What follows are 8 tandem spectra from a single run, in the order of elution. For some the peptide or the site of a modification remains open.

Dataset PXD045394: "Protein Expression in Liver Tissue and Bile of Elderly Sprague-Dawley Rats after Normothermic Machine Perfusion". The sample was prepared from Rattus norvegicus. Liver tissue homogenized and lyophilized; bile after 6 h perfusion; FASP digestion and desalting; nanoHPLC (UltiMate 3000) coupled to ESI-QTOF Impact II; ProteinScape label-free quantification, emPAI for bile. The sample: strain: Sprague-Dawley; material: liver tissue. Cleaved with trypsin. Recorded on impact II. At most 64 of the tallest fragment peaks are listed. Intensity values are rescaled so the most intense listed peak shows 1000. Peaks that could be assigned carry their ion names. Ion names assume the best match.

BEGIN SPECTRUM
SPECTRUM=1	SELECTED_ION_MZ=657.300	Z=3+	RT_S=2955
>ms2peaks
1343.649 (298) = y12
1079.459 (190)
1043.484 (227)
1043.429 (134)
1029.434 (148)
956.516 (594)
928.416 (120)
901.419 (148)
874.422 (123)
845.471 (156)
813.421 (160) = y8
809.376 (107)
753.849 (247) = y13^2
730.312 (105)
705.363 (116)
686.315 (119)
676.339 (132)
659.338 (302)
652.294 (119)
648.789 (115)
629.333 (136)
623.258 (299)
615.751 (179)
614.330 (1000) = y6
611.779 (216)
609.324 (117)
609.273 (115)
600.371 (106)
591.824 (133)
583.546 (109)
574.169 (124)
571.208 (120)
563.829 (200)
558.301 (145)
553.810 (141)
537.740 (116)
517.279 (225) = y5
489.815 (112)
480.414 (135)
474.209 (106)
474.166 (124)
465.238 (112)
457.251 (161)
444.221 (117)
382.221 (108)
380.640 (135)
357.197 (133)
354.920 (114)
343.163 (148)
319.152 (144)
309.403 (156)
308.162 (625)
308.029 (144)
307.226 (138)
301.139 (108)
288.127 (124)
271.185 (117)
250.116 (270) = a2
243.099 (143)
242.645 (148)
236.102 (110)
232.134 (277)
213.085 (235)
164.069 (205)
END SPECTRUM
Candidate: YNWYYHTEAQPGLDGR
Confidence in the match: probable
Not ruled out: none in contention

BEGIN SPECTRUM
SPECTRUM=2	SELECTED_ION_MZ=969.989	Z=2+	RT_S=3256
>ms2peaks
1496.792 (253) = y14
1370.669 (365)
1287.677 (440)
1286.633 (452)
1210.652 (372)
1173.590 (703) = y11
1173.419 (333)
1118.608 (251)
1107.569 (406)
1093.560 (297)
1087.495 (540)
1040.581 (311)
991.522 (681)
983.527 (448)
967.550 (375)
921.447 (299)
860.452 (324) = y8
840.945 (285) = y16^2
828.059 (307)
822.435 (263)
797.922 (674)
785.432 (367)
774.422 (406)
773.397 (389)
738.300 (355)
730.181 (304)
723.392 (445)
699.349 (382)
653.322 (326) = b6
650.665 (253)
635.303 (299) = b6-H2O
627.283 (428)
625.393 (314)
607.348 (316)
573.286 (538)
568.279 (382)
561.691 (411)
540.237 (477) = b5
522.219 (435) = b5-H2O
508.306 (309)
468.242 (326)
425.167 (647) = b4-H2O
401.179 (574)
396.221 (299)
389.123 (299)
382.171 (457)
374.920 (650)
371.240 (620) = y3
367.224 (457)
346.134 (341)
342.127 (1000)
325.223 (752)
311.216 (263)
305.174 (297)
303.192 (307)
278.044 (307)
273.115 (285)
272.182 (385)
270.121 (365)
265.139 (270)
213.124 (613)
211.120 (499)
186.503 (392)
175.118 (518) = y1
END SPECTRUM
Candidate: EESPPLIGQQSTVSDVPR
Confidence in the match: probable
Not ruled out: none in contention

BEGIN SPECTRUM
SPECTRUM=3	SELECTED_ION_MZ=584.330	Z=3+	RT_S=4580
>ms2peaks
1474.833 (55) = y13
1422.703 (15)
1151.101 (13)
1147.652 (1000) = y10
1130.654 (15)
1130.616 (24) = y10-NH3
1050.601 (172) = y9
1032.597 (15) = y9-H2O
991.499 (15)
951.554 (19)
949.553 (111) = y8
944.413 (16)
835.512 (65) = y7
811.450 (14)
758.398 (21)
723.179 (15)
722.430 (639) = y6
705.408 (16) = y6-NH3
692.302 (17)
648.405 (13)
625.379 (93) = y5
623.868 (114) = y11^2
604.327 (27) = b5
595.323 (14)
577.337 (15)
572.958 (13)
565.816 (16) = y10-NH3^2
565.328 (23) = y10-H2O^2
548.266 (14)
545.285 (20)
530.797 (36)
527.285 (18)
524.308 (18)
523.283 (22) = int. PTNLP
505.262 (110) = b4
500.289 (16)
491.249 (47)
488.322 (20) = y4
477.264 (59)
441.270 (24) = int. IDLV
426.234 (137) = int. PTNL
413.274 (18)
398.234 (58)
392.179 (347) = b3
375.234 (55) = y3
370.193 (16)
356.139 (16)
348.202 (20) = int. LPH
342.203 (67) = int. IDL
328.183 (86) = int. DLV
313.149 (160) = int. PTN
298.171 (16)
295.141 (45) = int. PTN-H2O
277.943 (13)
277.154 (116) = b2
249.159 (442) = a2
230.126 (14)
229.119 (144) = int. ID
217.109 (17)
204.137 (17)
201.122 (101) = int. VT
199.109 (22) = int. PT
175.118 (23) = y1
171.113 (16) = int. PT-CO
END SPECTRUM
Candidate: YIDLVPTNLPHLVTR
Confidence in the match: confident
Not ruled out: none in contention

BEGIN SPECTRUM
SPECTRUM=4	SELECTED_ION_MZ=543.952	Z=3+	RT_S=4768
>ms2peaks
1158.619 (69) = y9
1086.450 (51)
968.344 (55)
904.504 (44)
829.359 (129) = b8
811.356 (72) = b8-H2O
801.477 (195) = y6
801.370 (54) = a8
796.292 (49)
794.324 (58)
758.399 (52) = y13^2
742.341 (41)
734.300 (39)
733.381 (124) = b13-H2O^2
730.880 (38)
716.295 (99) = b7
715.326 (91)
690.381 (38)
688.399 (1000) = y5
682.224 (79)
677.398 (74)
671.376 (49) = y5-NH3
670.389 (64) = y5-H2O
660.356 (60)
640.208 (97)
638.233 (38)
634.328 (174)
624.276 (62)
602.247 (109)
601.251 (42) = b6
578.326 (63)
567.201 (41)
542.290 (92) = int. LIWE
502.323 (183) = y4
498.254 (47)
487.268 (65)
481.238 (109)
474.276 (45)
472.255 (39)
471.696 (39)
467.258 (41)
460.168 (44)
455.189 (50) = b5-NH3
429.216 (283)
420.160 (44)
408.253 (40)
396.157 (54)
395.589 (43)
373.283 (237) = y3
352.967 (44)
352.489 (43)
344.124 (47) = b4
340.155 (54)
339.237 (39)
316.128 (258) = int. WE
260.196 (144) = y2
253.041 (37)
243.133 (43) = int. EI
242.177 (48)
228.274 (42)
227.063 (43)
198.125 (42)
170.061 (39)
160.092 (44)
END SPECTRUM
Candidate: NGDGKEDLIWEILK
Confidence in the match: confident
Not ruled out: none in contention

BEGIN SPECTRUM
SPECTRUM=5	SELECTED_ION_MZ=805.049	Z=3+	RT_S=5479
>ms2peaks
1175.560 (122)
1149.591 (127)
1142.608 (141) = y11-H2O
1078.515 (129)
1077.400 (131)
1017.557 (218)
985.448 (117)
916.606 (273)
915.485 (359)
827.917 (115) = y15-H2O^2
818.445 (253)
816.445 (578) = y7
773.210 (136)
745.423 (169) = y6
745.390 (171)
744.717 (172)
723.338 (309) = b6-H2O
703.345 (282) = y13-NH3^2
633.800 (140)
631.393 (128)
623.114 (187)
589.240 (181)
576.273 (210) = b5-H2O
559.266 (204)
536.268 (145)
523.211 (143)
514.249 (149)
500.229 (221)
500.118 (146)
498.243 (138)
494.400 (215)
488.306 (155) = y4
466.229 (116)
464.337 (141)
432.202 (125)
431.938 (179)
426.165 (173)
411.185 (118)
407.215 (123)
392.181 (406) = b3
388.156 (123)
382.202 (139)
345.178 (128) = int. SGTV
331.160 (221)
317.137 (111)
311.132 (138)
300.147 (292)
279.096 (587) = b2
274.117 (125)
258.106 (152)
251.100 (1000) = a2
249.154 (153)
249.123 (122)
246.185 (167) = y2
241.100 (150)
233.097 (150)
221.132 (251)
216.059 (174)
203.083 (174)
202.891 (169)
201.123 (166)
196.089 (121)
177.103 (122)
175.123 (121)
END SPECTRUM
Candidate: DYLTTFYSFDSGTVAEQEIVK
Confidence in the match: probable
Not ruled out: none in contention

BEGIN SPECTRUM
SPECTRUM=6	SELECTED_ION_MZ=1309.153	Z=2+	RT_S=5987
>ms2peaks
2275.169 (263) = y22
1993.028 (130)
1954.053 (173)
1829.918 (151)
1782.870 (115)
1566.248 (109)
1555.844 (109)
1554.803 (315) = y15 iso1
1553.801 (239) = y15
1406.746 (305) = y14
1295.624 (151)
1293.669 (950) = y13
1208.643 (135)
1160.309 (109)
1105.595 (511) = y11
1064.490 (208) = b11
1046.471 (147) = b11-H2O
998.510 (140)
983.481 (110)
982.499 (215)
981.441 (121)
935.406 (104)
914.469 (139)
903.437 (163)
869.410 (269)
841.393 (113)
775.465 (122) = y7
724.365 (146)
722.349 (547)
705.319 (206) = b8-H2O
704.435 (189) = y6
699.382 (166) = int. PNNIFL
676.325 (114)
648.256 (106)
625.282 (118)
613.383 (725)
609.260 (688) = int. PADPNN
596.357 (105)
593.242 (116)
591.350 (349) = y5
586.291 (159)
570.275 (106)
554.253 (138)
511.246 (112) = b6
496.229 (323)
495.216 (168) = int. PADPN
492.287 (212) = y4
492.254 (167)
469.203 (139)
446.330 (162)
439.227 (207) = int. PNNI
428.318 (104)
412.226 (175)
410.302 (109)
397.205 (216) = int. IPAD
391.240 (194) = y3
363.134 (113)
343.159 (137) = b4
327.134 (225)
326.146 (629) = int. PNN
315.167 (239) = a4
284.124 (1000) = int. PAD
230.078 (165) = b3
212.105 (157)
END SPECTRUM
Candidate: DGGIPADPNNIFLSTGASDAIVTMLK
Confidence in the match: probable
Not ruled out: none in contention

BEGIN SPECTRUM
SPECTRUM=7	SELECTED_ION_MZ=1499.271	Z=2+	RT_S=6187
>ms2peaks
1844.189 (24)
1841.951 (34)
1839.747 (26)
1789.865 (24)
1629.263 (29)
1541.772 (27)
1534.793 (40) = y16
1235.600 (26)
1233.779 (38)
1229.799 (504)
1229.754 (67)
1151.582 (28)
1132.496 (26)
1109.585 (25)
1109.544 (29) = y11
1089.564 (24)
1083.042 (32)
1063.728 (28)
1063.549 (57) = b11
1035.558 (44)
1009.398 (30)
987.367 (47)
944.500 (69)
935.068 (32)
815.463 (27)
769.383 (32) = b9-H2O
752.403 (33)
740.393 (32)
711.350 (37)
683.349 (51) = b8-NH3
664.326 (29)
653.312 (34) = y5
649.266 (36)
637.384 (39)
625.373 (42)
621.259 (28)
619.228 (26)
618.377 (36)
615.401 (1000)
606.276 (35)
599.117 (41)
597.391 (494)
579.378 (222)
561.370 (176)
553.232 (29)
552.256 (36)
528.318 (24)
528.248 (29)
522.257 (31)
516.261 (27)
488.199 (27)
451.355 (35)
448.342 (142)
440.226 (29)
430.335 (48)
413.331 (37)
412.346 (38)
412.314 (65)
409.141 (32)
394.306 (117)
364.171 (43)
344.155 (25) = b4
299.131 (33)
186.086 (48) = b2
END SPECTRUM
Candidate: GQSALVGSSYISALEVGGLVGSIAAGYLSDR
Confidence in the match: possible
Not ruled out: none in contention

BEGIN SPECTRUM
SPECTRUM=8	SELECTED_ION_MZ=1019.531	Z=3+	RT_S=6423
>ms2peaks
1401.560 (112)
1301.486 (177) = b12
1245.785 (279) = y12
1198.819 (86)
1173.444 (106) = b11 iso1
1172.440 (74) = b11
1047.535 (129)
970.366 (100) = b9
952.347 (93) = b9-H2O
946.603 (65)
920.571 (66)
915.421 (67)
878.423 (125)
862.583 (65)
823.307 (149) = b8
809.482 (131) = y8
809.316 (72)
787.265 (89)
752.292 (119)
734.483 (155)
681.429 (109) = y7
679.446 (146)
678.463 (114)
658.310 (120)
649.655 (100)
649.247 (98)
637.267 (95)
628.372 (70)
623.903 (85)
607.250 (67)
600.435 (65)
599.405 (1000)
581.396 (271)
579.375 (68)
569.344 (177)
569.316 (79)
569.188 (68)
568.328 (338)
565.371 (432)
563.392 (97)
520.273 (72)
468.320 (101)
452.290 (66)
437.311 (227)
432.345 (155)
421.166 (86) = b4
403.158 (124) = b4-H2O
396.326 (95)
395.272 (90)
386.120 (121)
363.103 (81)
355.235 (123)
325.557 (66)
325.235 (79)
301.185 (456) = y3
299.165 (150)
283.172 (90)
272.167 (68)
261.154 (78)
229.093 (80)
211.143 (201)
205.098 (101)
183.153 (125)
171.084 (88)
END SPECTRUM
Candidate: ESFGEDTGFMAEVLNAIPILLQIPGLPGK
Confidence in the match: probable
Not ruled out: none in contention